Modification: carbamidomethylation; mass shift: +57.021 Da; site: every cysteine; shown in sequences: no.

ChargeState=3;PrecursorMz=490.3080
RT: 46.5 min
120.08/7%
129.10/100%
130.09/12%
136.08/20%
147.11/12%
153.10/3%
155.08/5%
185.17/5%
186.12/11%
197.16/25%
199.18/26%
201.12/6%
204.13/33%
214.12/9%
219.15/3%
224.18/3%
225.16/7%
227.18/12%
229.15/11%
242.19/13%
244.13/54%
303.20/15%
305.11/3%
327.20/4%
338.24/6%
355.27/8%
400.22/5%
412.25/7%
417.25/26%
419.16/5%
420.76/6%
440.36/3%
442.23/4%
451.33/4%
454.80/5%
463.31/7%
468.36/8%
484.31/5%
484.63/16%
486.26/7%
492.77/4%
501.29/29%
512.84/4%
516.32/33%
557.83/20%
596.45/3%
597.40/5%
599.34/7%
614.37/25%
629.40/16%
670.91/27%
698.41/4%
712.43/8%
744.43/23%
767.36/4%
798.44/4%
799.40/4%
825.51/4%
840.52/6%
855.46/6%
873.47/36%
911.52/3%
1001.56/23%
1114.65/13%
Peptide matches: {"KIILKEDIVNVGK": "firm"}
Formula: C67H121N17O19
Monoisotopic mass: 1467.9025 Da
Precursor mass error: -0.2 ppm
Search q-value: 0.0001
Measured neutral mass: 1467.902 Da
Stretches of unproven order: none
Ions assigned: 129.10 y1-H2O; 873.47 y8; 516.32 y5; 204.13 y2; 501.29 y9²⁺; 670.91 y12²⁺; 417.25 y4; 199.18 int II-CO; 614.37 y11²⁺; 744.43 y7; 1001.56 y9; 557.83 y10²⁺; 629.40 y6; 484.63 prec-NH3³⁺; 303.20 y3; 242.19 b2; 1114.65 y10; 147.11 y1; 227.18 int II; 130.09 y1-NH3; 186.12 y2-H2O; 214.12 int VN; 355.27 b3; 468.36 b4; 486.26 int LKED; 225.16 b2-NH3; 412.25 b7-NH3²⁺; 420.76 b7²⁺; 840.52 b7; 338.24 b3-NH3; 855.46 y8-H2O; 400.22 y4-NH3; 484.31 int ILKE; 492.77 y9-NH3²⁺; 442.23 int DIVN; 451.33 b4-NH3; 327.20 int IVN; 224.18 b2-H2O; 440.36 a4; 596.45 b5

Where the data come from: The biological source of the sample is Lathyrus oleraceus. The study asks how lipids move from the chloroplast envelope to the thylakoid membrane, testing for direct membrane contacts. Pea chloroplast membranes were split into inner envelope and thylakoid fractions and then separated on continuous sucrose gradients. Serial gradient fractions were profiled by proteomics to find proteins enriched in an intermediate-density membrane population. Conditions of this sample: material: chloroplast membrane fraction; extract: sucrose gradient membrane fraction, in-gel tryptic digest. Digestion enzyme: trypsin. MS/MS acquired on Orbitrap Eclipse.